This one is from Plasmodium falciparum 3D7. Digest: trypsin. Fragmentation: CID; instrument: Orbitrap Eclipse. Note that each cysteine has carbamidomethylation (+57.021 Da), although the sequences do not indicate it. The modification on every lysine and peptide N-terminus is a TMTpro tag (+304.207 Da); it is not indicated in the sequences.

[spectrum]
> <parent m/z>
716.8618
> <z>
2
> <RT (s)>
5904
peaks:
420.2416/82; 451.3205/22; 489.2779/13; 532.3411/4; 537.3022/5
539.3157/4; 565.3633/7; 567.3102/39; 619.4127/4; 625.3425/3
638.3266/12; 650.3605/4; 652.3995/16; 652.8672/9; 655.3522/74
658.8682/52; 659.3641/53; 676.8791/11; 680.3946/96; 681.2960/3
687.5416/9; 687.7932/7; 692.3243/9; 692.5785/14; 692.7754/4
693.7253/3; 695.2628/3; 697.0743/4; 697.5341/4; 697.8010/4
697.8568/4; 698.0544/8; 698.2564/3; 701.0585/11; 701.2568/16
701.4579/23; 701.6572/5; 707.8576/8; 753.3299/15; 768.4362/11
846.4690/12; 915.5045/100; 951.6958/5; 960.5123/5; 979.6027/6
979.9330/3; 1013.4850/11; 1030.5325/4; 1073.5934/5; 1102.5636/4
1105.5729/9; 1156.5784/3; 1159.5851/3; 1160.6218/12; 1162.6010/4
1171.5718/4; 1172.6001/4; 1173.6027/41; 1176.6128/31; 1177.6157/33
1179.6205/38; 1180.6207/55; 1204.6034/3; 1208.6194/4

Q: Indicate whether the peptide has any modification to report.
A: Yes, the peptide has phosphorylation on S5.

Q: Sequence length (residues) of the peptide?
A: Peptide length = 9 residues.

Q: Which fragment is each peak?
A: y4 at 489.2779, y6 +PS[+79.9663] at 753.3299, y8 +FL at 1013.4850, b1 +D at 420.2416, b2 +F at 567.3102, b3 +L at 680.3946, b7 at 1171.5718, y6-H3PO4 at 655.3522, y7-H3PO4 at 768.4362, y8-H3PO4 at 915.5045, b5-H3PO4 at 846.4690, b6-H3PO4 at 960.5123, b7-H3PO4 at 1073.5934, b8-H3PO4 at 1160.6218, a2 at 539.3157, a3 at 652.3995, precursor-H2O^2+ at 707.8576

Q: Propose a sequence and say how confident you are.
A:
1) DFLPS[+79.9663]NLSR, high, 99%

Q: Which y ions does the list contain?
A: y4, y6 and y8.

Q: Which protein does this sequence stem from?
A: Kelch protein K13 (PF3D7_1343700, Q8IDQ2), residues 93 to 101.

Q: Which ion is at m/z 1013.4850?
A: The peak at m/z 1013.4850 comes from y8, that is, the last 8 residues (FLPSNLSR), charge 1+.